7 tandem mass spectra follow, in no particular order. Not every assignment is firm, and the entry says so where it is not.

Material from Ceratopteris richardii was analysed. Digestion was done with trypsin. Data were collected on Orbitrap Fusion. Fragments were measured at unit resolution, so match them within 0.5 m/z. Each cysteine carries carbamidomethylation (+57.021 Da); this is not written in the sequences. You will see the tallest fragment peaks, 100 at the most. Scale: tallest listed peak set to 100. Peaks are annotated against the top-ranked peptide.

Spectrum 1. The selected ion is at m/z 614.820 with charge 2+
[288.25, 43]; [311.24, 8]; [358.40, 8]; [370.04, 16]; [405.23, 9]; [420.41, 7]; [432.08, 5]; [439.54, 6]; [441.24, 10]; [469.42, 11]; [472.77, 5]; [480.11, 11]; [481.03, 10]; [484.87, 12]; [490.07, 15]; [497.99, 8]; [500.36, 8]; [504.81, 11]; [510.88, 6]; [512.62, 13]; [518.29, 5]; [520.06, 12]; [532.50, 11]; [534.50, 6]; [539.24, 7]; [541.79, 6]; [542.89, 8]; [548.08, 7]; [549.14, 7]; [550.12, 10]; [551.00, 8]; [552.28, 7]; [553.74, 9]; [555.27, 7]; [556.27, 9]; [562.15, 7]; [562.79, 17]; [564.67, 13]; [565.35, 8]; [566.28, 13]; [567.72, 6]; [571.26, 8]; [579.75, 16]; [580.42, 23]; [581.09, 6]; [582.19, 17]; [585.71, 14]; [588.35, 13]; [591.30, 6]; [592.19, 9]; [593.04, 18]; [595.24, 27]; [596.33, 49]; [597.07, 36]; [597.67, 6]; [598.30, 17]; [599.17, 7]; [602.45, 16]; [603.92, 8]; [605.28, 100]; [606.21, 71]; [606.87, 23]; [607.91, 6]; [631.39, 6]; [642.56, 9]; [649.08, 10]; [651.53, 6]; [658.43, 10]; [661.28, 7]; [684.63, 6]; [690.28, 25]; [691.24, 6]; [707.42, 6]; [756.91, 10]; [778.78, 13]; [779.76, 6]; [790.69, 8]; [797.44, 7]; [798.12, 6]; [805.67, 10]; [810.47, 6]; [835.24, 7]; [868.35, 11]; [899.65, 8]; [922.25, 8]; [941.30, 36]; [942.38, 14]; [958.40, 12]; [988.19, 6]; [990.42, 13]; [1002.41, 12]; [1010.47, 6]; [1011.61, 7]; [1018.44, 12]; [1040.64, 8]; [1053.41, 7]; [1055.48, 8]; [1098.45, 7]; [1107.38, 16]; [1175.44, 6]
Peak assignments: no assignments
ID: not identified
Observed mass: 1227.625 Da

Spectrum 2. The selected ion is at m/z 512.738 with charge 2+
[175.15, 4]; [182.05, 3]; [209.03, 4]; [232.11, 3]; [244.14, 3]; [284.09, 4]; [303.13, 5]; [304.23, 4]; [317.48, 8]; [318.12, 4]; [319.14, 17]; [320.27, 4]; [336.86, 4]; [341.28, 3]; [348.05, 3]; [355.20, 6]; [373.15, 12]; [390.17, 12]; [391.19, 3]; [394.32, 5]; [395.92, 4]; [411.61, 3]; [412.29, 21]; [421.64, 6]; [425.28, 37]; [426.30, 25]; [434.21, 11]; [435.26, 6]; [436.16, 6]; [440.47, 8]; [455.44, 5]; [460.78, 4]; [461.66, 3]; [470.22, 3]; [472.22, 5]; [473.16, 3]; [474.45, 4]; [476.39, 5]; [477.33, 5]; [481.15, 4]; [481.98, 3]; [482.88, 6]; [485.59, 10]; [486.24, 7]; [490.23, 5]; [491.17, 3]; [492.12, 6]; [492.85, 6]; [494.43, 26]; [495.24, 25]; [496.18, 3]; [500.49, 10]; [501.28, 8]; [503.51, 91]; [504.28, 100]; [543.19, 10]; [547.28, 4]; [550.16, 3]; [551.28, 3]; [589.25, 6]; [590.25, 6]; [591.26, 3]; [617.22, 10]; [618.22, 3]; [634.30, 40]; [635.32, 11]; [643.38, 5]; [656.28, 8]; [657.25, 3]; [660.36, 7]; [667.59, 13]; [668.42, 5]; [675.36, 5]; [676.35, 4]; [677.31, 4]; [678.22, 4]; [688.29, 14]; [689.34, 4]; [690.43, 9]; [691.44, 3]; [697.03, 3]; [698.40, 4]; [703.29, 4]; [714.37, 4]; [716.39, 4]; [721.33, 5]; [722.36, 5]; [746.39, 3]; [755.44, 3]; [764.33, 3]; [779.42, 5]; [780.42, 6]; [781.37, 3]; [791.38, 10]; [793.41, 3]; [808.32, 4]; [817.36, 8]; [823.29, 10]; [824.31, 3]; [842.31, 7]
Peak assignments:
175.15,y1 +R
319.14,y3 +GS
390.17,y4 +A
634.30,y6 +PF
721.33,y7 +S
808.32,y8 +S
791.38,y8-NH3
470.22,b5-H2O
688.29,b7-H2O
373.15,b4-H2O or y4-NH3
617.22,b6-H2O or y6-NH3
503.51,parent-H2O++
689.34,b7-H2O isotope
ID: ESSSPFAGSR
Est. probability: 90%
Monoisotopic mass: 1023.4621 Da; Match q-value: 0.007; Observed mass: 1023.461 Da

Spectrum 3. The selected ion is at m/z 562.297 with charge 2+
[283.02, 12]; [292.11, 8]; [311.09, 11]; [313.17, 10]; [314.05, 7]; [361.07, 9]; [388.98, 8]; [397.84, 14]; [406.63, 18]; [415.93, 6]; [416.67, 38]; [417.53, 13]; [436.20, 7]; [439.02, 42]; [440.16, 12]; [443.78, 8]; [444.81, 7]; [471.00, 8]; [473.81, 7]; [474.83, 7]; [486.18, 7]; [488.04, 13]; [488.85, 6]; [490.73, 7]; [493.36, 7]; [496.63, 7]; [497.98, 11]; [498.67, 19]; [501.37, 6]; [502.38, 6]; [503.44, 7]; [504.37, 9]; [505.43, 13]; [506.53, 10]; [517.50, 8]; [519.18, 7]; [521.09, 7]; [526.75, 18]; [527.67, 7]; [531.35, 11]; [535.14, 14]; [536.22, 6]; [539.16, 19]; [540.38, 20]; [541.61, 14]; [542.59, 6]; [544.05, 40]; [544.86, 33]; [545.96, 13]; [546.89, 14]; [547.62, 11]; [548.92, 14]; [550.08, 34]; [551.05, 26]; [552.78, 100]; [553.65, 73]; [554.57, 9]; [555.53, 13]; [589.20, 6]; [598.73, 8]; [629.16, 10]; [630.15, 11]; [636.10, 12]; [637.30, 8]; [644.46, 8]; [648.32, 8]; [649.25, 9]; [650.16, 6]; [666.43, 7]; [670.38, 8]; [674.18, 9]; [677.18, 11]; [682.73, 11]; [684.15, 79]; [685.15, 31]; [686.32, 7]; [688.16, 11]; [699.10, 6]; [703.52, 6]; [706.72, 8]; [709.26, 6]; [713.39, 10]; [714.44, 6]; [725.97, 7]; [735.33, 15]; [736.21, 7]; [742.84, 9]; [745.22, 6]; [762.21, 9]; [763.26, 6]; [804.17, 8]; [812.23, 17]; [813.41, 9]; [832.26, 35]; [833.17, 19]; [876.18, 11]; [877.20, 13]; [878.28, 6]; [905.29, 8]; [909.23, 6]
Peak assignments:
436.20,y3 +FNR
535.14,y4 +V
636.10,y5 +T
735.33,y6 +V
832.26,y7 +P
416.67,y7++
526.75,y9++ +GY
292.11,b3 +AGY
388.98,b4 +P
488.04,b5 +V
589.20,b6 +T
688.16,b7 +V
361.07,a4
536.22,y4 isotope
736.21,y6 isotope
833.17,y7 isotope
ID: AGYPVTVFNR
Est. probability: 85%
Monoisotopic mass: 1122.5822 Da; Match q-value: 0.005; Observed mass: 1122.579 Da

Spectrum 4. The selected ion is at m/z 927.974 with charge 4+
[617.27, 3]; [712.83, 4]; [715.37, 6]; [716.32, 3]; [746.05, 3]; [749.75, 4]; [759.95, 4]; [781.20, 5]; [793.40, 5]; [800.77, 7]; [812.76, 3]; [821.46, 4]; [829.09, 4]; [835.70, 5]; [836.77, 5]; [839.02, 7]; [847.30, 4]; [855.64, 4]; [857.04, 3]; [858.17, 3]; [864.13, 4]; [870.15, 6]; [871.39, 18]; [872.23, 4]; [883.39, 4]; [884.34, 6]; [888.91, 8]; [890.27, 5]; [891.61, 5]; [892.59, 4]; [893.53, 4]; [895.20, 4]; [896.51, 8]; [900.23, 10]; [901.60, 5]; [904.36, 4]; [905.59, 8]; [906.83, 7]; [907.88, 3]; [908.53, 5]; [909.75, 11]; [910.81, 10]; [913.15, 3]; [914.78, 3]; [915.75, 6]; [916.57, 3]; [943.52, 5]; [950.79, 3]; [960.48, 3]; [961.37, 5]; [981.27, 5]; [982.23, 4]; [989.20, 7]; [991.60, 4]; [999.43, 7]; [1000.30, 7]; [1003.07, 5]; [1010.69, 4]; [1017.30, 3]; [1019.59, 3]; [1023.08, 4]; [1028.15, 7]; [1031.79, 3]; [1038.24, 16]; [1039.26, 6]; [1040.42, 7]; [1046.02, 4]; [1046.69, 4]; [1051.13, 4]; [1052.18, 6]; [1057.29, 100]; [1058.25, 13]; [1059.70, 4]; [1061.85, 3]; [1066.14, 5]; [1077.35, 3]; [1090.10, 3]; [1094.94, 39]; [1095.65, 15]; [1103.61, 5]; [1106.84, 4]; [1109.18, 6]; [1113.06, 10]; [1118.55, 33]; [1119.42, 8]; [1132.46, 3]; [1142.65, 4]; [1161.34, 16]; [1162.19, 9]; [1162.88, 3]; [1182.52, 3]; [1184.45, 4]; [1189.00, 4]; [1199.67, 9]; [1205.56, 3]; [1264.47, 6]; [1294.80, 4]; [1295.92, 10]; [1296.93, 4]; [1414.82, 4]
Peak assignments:
909.75,y24+++
1038.24,y28+++
1057.29,y29+++ +G
1094.94,y30+++ +I
1118.55,y31+++ +A
1161.34,y33+++ +GA
1199.67,b13-H2O or y34+++
ID: LDGAAIGNGLTHPIVQVQDHGPTAYHMGLIDEIQK
Est. probability: 90%
Monoisotopic mass: 3707.8730 Da; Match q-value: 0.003; Observed mass: 3707.867 Da

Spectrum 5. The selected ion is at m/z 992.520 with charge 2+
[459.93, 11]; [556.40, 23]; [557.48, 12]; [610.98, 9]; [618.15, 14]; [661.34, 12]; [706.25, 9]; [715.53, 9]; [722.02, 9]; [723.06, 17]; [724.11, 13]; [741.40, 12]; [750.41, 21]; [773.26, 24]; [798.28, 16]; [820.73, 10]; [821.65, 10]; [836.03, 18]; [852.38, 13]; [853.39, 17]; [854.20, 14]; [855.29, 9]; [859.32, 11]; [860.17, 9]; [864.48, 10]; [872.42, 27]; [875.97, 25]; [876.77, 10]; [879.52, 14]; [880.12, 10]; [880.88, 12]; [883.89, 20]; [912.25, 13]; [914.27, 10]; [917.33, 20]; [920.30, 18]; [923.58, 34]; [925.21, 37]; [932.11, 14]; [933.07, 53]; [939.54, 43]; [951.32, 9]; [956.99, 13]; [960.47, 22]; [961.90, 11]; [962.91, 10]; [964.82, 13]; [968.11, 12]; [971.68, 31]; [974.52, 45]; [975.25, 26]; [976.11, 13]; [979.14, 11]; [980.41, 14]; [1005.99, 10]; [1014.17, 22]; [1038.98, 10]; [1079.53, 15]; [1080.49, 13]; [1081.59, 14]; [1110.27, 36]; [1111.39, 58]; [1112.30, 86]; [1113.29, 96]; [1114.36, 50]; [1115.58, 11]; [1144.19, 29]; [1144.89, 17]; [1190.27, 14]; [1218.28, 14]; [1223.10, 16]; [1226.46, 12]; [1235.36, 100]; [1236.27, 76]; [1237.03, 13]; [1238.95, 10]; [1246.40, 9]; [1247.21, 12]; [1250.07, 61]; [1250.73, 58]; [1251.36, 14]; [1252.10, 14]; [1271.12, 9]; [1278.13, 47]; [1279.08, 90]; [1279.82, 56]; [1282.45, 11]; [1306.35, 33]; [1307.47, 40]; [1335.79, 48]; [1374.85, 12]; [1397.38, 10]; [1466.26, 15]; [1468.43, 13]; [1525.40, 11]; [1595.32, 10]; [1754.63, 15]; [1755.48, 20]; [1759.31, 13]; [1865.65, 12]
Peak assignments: no assignments
ID: no peptide assigned
Observed mass: 1983.025 Da

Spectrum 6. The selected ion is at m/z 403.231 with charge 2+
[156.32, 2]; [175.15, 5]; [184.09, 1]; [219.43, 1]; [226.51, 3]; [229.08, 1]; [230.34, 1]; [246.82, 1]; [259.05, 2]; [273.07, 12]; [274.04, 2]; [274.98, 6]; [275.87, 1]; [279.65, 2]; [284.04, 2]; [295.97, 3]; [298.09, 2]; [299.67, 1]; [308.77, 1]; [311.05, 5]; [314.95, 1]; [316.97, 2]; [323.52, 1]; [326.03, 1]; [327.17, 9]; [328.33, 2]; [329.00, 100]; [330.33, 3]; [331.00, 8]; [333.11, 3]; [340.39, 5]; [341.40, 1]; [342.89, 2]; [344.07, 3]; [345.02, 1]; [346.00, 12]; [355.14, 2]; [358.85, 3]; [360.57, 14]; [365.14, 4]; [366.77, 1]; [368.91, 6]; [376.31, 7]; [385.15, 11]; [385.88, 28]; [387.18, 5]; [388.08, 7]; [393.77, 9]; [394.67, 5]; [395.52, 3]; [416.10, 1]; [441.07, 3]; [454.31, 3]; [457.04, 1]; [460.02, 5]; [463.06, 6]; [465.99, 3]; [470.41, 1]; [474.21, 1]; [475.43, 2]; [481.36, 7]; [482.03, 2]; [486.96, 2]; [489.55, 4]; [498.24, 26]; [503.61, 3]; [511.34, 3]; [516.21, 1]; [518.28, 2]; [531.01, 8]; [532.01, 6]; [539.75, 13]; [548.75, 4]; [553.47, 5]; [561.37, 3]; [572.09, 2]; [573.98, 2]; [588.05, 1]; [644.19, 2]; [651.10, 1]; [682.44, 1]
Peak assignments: no assignments
ID: unknown
Observed mass: 804.447 Da

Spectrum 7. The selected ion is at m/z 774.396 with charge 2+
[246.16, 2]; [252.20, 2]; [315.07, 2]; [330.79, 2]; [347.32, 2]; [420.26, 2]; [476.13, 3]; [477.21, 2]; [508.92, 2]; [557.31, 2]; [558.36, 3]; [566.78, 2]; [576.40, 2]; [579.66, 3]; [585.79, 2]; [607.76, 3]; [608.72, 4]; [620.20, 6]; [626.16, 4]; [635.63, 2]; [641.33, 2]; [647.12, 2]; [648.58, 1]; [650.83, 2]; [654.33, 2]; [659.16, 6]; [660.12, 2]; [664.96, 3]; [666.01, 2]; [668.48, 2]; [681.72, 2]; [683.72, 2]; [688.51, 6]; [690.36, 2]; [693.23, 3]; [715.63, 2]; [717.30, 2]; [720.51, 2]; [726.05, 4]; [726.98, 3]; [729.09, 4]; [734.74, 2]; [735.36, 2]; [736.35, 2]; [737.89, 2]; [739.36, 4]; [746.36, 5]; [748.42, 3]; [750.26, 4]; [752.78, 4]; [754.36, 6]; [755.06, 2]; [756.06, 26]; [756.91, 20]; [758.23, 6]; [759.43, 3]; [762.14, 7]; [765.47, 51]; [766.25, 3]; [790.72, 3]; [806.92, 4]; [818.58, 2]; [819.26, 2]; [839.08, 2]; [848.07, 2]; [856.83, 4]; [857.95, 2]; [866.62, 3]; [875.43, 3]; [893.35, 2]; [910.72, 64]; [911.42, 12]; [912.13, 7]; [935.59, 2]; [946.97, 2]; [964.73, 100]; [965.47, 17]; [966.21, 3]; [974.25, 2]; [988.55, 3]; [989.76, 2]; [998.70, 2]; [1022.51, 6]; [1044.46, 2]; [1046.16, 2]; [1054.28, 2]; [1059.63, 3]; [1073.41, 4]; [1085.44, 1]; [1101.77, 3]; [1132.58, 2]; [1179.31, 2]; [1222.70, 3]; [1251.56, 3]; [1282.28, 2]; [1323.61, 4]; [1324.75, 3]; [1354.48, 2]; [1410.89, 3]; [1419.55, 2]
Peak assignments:
476.13,y4
688.51,y6 +LV
988.55,y9 +SNV
1059.63,y10 +A
1222.70,y11 +Y
1323.61,y12 +T
557.31,y5-H2O
558.36,y5-NH3
765.47,parent-H2O++
1324.75,y12 isotope
ID: HSTYASNVLVTEAR
Est. probability: 75%
Observed mass: 1546.777 Da